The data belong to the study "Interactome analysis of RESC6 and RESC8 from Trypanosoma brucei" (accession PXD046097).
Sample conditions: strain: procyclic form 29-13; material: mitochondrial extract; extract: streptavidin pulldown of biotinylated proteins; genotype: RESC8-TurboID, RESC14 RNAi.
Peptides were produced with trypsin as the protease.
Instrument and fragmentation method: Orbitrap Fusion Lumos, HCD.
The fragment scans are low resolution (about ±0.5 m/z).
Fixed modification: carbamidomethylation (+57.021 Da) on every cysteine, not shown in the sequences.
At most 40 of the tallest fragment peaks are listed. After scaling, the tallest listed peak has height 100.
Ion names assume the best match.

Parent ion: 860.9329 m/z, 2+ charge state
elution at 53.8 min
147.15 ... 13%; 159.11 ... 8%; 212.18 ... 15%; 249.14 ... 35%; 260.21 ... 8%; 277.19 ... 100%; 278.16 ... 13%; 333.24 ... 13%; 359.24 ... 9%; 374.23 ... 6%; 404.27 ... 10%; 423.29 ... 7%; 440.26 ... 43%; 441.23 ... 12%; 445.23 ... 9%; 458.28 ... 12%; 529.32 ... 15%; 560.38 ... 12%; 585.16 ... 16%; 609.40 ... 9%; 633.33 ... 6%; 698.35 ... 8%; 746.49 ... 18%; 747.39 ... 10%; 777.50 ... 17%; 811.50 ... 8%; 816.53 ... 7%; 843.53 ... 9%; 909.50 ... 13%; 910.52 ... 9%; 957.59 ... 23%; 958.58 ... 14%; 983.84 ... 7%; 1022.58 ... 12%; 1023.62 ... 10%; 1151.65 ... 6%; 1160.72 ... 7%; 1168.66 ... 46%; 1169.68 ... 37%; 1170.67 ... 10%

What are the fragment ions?
m/z 147.15: y1
m/z 260.21: y2
m/z 423.29: y3
m/z 609.40: y4
m/z 746.49: y5
m/z 957.59: y7
m/z 1168.66: y9
m/z 585.16: y9++
m/z 277.19: b2
m/z 440.26: b3
m/z 1151.65: y9-NH3
m/z 633.33: b5-NH3
m/z 249.14: a2
m/z 843.53: b7-H2O or y6-NH3
m/z 159.11: immonium W
m/z 441.23: b3 iso1
m/z 958.58: y7 iso1
m/z 1169.68: y9 iso1

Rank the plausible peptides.
FEYLPNPNHWYIK
Probability correct: 99%